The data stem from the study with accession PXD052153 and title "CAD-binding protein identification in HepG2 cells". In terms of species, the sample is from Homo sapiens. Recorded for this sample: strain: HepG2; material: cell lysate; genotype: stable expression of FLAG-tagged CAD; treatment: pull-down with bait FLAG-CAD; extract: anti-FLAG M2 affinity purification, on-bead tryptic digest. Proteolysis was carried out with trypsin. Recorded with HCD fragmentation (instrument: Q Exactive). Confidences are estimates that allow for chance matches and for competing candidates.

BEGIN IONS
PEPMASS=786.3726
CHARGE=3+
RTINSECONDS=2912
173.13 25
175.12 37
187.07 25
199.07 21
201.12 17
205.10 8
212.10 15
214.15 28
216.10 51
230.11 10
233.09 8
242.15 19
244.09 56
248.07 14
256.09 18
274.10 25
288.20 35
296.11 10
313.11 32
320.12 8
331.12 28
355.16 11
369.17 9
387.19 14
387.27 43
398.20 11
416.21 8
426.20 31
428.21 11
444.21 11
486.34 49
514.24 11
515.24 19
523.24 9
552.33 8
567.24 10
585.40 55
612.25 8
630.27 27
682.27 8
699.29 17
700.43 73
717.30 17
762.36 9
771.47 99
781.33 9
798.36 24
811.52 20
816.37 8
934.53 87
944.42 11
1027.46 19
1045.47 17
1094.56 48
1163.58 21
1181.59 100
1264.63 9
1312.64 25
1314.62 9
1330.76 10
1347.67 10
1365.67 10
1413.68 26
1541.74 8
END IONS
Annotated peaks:
175.12	y1
288.20	y2
387.27	y3
486.34	y4
585.40	y5
700.43	y6
771.47	y7
934.53	y8
1094.56	y9
1181.59	y10
1312.64	y11
1413.68	y12
1541.74	y13
244.09	b2
331.12	b3
444.21	b4
515.24	b5
630.27	b6
717.30	b7
816.37	b8
944.42	b9
1045.47	b10
1163.58	y10-H2O
762.36	y13-H2O++
313.11	b3-H2O
426.20	b4-H2O
612.25	b6-H2O
699.29	b7-H2O
798.36	b8-H2O
1027.46	b10-H2O
216.10	a2
416.21	a4
173.13	internal SL-CO
187.07	internal AD
201.12	internal SL
205.10	internal TM-CO
212.10	internal QT-H2O
230.11	internal QT
233.09	internal TM
248.07	internal SC[Carbamidomethyl]
256.09	internal ADS-H2O
274.10	internal ADS
387.19	internal SLAD
Best match: [Carbamidomethyl]-GESLADSVQTMSC[Carbamidomethyl]YADVVVLR 30%; GE[Carbamidomethyl]SLADSVQTMSC[Carbamidomethyl]YADVVVLR 30%; another sequence or form 40%
Neutral mass: 2356.096 Da